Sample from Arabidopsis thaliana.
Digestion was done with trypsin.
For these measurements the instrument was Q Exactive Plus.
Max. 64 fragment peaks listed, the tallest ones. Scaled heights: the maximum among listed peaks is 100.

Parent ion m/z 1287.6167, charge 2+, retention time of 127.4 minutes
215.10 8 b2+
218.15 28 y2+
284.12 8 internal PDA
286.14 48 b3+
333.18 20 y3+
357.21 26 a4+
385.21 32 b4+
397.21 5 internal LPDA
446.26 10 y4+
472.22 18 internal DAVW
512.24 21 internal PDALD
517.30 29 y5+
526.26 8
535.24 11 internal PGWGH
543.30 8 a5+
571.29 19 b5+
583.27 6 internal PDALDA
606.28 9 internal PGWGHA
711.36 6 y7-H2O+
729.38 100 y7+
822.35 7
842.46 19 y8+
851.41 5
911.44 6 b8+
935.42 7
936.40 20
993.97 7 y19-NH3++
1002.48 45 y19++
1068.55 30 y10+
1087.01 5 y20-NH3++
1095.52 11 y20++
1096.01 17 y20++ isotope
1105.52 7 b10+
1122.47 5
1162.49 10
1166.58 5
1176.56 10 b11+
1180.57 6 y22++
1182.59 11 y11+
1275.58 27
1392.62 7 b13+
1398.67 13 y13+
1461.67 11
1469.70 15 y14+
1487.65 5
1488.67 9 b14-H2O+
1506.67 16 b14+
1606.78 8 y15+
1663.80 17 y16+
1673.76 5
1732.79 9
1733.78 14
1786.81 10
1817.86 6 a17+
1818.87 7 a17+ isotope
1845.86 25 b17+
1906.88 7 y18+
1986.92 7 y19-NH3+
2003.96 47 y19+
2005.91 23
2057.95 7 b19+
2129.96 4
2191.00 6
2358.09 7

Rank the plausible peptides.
{"VDAVWPGWGHASENPELPDALDAK": "99%"}

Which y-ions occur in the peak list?
y2, y3, y4, y5, y7, y8, y10, y11, y13, y14, y15, y16, y18, y19, y20 and y22.